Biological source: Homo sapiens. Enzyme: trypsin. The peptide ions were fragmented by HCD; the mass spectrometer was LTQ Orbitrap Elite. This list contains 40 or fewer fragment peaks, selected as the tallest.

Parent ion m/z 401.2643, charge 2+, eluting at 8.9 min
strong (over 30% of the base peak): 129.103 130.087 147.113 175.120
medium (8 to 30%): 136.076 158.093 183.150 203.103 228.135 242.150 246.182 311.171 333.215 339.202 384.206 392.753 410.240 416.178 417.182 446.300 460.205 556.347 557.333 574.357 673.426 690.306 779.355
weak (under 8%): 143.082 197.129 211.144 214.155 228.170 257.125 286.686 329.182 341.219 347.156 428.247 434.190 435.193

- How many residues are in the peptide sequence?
  A total of 7 residues.

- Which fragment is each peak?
  y1: 147.113
y2: 246.182
y3: 333.215
y4: 446.300
y5: 574.357
y6: 673.426
b2: 228.170
b5: 556.347
y1-H2O: 129.103
y1-NH3: 130.087
y5-NH3: 557.333
b2-NH3: 211.144
b3-NH3: 339.202
prec-NH3^2+: 392.753
internal-QLS-H2O: 311.171
internal-QLS: 329.182
internal-VQL: 341.219

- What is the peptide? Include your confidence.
  KVQLSVK (confidence 99%)

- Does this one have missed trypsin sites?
  The missed-cleavage count is 1, with no cut after K1.